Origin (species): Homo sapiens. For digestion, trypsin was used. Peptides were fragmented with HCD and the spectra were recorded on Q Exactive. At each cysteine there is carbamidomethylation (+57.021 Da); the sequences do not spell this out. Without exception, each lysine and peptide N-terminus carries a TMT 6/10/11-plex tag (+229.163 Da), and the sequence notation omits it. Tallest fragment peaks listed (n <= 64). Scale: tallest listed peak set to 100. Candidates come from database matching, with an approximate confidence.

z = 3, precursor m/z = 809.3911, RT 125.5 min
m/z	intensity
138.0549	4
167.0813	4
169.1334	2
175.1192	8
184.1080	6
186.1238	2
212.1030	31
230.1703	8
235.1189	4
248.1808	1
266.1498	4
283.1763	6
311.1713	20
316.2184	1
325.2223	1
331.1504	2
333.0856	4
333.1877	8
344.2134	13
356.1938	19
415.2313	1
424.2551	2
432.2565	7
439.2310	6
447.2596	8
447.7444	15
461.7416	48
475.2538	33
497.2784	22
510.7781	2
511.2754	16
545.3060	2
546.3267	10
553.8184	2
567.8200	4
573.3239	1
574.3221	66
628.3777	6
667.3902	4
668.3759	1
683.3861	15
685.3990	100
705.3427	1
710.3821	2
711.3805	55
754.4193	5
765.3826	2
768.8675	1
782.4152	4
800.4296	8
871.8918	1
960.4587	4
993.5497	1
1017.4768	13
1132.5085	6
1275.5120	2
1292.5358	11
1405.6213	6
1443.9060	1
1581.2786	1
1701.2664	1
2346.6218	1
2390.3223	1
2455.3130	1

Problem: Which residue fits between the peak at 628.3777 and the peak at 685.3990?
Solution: The observed gap, 57.0213, agrees with the residue mass of glycine (G), 57.0215.

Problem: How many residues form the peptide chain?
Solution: Residues: 20.

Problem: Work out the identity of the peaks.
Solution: y1 (175.1192), internal PN-CO (184.1080), internal PN (212.1030), whole tag (230.1703), internal HP (235.1189), internal PNV (311.1713), a1 (316.2184), internal CDG (333.0856), y3 (333.1877), b1 (344.2134), b4^2+ (356.1938), y4-NH3 (415.2313), internal PNVI (424.2551), y4 (432.2565), a2 (447.2596), b6^2+ (461.7416), b2 (475.2538), b7^2+ (511.2754), a3 (546.3267), b8^2+ (567.8200), b3 (574.3221), y6 (628.3777), y7-H2O (667.3902), y7-NH3 (668.3759), a4 (683.3861), y7 (685.3990), b10^2+ (705.3427), b4 (711.3805), y8-H2O (782.4152), y8 (800.4296), y9 (960.4587), y10 (1017.4768), y11 (1132.5085), y12-NH3 (1275.5120), y12 (1292.5358), y13 (1405.6213)

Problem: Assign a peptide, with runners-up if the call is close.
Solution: NMVHPNVICDGCN[+0.9840]GPVVGTR [very high, 99%]

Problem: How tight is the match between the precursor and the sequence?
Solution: The theoretical value, m/z 809.3907, yields a relative error of +0.5 ppm.